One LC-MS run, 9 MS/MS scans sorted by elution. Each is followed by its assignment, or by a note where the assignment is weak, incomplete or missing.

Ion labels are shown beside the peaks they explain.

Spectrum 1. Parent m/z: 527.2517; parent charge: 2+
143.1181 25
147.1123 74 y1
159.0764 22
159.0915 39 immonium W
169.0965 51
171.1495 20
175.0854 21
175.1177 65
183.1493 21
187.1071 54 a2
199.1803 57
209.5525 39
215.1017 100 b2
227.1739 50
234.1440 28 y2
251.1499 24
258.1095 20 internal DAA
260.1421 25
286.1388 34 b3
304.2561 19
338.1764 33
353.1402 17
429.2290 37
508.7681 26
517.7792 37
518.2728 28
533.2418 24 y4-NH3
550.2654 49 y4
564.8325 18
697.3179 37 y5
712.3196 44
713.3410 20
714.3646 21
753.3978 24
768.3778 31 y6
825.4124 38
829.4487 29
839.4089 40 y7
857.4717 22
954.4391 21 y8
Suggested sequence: VDAAFNW(ox)SK
ID confidence: fair
Alternatives: none

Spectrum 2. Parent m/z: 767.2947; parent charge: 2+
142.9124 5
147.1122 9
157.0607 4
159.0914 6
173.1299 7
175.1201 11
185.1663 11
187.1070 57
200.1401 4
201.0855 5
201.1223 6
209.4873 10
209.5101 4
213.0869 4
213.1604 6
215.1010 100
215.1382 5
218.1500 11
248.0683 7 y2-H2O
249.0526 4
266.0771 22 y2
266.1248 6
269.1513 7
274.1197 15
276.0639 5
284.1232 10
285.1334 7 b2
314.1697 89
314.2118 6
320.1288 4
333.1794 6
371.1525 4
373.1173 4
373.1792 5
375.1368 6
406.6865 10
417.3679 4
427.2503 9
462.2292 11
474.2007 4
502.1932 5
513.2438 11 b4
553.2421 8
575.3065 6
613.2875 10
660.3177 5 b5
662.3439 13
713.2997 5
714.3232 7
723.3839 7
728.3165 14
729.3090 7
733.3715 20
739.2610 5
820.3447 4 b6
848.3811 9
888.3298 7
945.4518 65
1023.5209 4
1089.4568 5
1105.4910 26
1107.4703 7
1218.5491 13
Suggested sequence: HFIDFC(cam)TM(ox)AEC(cam)S
ID confidence: fair
Alternatives: none

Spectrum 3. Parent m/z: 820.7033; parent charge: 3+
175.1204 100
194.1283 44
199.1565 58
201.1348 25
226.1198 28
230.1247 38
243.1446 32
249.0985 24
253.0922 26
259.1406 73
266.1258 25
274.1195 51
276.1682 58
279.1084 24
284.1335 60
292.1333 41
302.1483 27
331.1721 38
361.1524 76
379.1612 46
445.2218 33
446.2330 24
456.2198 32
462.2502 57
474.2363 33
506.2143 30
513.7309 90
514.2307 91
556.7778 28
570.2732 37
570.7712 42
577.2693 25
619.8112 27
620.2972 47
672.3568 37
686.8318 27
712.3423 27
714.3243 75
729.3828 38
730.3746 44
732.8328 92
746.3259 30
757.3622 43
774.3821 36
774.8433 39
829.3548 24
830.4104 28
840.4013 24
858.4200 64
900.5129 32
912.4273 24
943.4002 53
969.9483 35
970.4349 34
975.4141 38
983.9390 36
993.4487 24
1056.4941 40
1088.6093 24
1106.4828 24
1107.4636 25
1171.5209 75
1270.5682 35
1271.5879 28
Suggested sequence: no reliable match

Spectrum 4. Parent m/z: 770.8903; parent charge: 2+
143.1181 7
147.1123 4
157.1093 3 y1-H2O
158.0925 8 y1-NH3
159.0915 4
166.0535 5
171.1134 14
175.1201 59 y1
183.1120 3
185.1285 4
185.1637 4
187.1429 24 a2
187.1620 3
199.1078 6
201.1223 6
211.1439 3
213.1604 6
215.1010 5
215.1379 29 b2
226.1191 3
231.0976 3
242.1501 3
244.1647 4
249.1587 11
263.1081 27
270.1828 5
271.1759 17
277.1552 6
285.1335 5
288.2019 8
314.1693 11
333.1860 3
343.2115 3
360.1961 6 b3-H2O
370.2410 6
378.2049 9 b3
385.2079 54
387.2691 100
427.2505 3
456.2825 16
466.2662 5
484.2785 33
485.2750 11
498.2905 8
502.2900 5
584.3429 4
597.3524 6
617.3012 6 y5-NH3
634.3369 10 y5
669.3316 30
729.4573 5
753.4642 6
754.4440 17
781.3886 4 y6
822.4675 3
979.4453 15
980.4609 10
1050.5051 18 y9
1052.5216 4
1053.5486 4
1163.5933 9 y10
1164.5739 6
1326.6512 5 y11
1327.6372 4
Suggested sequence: TLYLADT(-h2o)FPTNFR
ID confidence: tentative
Alternatives: TLYLAD(-h2o)TFPTNFR, tentative
Organism: Homo sapiens

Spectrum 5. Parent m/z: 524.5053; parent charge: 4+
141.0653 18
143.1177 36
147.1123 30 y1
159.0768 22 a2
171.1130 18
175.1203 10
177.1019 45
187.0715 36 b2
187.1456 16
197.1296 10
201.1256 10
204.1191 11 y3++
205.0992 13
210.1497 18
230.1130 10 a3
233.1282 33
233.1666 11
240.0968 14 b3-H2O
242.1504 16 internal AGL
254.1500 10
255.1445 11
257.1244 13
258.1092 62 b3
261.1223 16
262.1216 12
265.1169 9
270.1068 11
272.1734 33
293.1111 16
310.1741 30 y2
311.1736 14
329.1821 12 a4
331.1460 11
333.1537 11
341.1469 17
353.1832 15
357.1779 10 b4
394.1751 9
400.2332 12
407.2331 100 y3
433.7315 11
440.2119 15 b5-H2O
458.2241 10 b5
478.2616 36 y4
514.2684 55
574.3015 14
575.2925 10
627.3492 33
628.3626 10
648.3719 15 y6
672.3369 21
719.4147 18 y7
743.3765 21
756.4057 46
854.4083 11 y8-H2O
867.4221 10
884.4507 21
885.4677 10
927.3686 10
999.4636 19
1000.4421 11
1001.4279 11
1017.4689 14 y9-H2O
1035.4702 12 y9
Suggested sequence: ADAVTLDGGFIYEAGLAPYK and an aluminium ion in place of three protons (+23.958 Da), position not fixed by the fragments
ID confidence: good
Alternatives: none
Organism: Homo sapiens

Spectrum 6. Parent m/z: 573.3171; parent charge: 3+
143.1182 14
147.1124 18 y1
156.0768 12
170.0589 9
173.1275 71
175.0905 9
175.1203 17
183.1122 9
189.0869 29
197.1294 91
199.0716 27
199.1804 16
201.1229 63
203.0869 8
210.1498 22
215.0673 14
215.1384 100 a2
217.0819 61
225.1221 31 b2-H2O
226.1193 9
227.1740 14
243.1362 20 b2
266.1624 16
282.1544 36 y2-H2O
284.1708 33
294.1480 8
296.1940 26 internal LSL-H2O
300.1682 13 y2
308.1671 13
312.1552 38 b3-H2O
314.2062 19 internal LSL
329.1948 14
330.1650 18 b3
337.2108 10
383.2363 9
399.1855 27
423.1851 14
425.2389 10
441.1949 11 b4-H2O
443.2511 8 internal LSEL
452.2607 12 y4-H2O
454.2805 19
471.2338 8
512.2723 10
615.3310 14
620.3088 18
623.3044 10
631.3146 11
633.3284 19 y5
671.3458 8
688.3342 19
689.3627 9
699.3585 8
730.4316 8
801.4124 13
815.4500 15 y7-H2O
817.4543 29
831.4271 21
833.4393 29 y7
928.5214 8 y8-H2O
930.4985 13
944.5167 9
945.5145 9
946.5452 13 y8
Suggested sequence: ELSELSLLSLYGIH(ox)K
ID confidence: tentative
Alternatives: none

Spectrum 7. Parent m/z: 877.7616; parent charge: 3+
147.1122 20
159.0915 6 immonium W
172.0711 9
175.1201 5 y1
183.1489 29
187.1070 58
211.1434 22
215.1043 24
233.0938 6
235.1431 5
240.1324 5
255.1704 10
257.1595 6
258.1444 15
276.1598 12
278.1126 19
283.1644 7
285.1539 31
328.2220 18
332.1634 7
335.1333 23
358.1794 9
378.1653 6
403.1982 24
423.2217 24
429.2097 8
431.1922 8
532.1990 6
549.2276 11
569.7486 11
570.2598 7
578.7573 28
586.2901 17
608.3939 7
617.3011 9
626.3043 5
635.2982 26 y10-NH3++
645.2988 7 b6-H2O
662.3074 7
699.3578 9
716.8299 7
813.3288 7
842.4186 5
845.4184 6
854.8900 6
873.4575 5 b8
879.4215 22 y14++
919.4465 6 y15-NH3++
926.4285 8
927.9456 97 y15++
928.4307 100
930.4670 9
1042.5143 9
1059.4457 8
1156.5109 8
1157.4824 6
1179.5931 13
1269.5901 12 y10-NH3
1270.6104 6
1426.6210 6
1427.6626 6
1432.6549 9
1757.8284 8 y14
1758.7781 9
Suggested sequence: QFNATTIPENDIEKTDPWFAHR isolated at M+1
ID confidence: speculative
Alternatives: none

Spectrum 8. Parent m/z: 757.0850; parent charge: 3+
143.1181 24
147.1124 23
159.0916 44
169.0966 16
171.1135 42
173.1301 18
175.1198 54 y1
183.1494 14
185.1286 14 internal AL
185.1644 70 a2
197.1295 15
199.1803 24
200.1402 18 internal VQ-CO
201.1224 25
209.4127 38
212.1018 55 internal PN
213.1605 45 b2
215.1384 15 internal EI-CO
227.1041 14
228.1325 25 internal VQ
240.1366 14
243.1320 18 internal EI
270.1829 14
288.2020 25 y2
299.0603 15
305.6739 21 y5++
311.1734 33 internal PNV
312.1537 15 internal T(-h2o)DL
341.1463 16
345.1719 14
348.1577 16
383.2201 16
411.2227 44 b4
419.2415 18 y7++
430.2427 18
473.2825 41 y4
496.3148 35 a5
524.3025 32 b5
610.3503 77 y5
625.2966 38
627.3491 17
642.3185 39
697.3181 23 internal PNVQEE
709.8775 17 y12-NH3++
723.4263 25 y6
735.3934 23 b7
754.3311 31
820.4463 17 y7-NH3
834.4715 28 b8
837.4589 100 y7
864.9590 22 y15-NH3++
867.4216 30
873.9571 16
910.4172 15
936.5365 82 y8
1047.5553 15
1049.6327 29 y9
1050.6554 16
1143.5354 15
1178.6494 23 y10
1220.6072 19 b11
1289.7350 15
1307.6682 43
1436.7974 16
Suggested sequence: LVT(-h2o)DLPNVQEEIVNIHNALR
ID confidence: tentative
Alternatives: LVTD(-h2o)LPNVQEEIVNIHNALR, tentative
Organism: Homo sapiens

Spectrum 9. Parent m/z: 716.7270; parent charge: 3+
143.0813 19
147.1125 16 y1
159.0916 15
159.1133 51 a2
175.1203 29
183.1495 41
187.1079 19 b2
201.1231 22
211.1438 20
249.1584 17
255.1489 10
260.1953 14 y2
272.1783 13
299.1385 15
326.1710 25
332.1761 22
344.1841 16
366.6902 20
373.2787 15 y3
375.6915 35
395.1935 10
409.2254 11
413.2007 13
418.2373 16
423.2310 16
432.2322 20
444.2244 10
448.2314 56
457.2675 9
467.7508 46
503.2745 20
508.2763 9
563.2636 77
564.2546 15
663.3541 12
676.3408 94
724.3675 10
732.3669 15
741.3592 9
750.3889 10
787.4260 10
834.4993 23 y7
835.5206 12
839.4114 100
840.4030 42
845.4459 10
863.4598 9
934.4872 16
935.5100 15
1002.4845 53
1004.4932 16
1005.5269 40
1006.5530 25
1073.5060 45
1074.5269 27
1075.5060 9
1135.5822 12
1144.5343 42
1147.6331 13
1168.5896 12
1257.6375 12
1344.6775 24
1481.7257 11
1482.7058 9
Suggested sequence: SVQSDDVLLGNSVNFTVILK
ID confidence: tentative
Alternatives: none

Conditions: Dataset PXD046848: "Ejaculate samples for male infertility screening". Derived from Homo sapiens. Sample conditions: material: seminal plasma; clinical group: healthy normozoospermic fertile. Protein cleavage by trypsin. Acquisition was done on Q Exactive HF.